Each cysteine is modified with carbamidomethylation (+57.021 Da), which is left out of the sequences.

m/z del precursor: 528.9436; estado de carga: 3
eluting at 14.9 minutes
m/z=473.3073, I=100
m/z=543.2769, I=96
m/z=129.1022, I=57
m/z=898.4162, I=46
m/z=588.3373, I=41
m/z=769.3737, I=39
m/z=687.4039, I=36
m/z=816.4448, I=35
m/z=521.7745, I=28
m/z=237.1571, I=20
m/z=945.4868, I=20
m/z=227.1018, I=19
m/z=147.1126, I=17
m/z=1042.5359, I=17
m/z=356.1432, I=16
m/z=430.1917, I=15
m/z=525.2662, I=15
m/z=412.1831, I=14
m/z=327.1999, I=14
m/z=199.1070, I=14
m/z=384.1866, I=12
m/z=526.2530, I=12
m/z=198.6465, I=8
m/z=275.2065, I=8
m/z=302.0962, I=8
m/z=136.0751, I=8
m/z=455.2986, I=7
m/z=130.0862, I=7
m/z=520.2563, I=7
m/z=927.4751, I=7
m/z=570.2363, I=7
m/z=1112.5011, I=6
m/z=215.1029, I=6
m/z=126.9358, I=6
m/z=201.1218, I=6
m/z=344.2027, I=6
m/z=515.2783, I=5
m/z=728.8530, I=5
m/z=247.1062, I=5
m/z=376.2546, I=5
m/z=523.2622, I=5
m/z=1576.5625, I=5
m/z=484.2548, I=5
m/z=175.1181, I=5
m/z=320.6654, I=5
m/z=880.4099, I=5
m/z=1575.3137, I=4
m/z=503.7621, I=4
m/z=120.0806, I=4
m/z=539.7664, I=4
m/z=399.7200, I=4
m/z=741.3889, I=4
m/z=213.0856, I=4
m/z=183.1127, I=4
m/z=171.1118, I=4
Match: KGEDLPEEVDPTKK
Chance of being right: 0.99
Not ruled out: nothing close
Chemical formula: C68H113N17O26 | Theoretical neutral mass: 1583.8043 Da | Protein match: Villin-1 (VIL1, A0A2B4RWT9) | Protein's organism: Stylophora pistillata | Order not shown by the fragments: G2-D4
Fragment matches: y1-H2O at 129.1022, y1-NH3 at 130.0862, y1 at 147.1126, int. PT-CO at 171.1118, int. PT at 199.1070, int. DP at 213.0856, int. VD at 215.1029, int. PE at 227.1018, y4^2+ at 237.1571, y2 at 275.2065, int. GED at 302.0962, b6^2+ at 320.6654, int. PTK at 327.1999, y6^2+ at 344.2027, int. PEE at 356.1432, y3 at 376.2546, y7-H2O^2+ at 399.7200, b4-H2O at 412.1831, b4 at 430.1917, y4-H2O at 455.2986, y4 at 473.3073, a5 at 515.2783, y9^2+ at 521.7745, parent-NH3^3+ at 523.2622, b5-H2O at 525.2662, b5-NH3 at 526.2530, b5 at 543.2769, int. PEEVD at 570.2363, y5 at 588.3373, y6 at 687.4039, y13^2+ at 728.8530, b7 at 769.3737, y7 at 816.4448, b8-H2O at 880.4099, b8 at 898.4162, y8-H2O at 927.4751, y8 at 945.4868, y9 at 1042.5359, b10 at 1112.5011

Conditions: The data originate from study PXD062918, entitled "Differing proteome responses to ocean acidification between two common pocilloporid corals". Taxon: Stylophora pistillata. Sample conditions: material: whole body tissue; treatment: seawater pCO2 ~940 ppm; time: 62 days; medium: seawater at 28 C; method: Q Exactive HF, label-free. Protein digestion was performed with trypsin. Peptide fragmentation: HCD.